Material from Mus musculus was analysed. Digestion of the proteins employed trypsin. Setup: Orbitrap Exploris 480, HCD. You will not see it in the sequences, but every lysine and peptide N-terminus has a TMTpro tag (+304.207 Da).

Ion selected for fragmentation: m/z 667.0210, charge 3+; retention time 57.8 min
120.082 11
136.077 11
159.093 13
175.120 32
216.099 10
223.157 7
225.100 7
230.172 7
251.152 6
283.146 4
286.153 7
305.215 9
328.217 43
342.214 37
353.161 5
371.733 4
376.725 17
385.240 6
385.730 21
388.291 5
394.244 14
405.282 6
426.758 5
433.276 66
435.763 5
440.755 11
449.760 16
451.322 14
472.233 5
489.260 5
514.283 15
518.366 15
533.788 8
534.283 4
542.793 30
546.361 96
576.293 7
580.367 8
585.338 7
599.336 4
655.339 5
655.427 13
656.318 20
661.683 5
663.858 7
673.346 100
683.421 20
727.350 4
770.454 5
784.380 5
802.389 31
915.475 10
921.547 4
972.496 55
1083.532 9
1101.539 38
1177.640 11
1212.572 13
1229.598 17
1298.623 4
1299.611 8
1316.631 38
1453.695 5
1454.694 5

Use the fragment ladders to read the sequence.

A neutral mass of 1998.041 Da follows from the precursor at m/z 667.0210 with charge 3+.

y ions in order from the C-terminus, measured from water plus a proton (19.018):
y1 175.120: +156.102 = R
y3 489.260: +314.140 = a gap that fits Q + W (order open)
y4 576.293: +87.033 = S
y5 673.346: +97.053 = P
y6 802.389: +129.043 = E
y7 915.475: +113.086 = L/I
y8 972.496: +57.021 = G
y9 1101.539: +129.043 = E
y10 1229.598: +128.059 = Q
y11 1316.631: +87.033 = S
y12 1453.695: +137.064 = H
Intact peptide (MH+) less the final y ion: 545.35 = a gap that fits L/I + Q, after taking off the terminal +304.21 (order open)

b series, read from the N-terminus, beginning at a proton (1.007):
b1 433.276: +432.269 = Q with the terminal +304.21
b2 546.361: +113.085 = L/I
b3 683.421: +137.060 = H
b4 770.454: +87.033 = S

The steps fix QLHSQEGLEPS{314.140}R, where a mass stands for residues that they leave open. I and L are not distinguished.

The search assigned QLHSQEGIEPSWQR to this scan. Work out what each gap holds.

The gap of 314.140 is WQ, calculated 314.138.
Whole peptide: calculated 1998.024 Da, measured 1998.041.

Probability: 99%
Marked peaks: 673.35 is y5, 546.36 is b2, 433.28 is b1, 972.50 is y8, 1316.63 is y11, 1101.54 is y9, 342.21 is b3^2, 175.12 is y1, 802.39 is y6, 542.79 is b7^2, 385.73 is b4^2, 656.32 is y5-17, 683.42 is b3, 376.73 is b4-18^2, 1229.60 is y10, 449.76 is b5^2, 518.37 is a2, 514.28 is b6^2, 655.43 is a3, 1212.57 is y10-17, 159.09 is imm. W, 440.76 is b5-18^2, 216.10 is int. SQ, 915.48 is y7, 1083.53 is y9-18, 305.22 is whole tag, 533.79 is b7-18^2, 1299.61 is y11-17, 576.29 is y4, 286.15 is y2-17, 225.10 is int. HS, 223.16 is int. LH-28, 663.86 is b9^2, 251.15 is int. LH, 405.28 is a1, 489.26 is y3, 353.16 is int. HSQ, 770.45 is b4, 784.38 is y6-18, 472.23 is y3-17, 655.34 is y5-18, 1454.69 is y12 isotope, 1453.70 is y12, 534.28 is b7-17^2, 599.34 is b8^2, 727.35 is y12^2, 1298.62 is y11-18